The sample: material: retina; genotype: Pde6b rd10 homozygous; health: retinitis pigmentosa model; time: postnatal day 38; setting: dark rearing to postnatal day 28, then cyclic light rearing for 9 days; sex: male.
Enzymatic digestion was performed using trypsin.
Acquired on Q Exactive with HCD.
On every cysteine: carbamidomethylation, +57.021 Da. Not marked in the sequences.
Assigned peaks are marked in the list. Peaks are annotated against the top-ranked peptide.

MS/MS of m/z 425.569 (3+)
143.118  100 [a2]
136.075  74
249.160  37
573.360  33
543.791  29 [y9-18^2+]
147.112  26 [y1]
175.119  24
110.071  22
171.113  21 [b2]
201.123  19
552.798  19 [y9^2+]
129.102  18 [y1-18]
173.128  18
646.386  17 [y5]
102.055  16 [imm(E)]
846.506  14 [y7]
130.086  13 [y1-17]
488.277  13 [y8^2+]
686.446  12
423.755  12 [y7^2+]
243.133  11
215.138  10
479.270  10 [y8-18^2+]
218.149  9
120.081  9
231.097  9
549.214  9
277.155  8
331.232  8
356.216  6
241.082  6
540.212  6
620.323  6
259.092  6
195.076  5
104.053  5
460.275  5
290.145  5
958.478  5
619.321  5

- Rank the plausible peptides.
    GLEESITRLEK, 99%

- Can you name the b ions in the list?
  b2.

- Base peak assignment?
  Peak m/z 143.118 -> a2: the first 2 residues (GL), charge 1+, minus CO.

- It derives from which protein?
  Paralemmin-1 (Palm, Q9Z0P4), residues 83 to 93.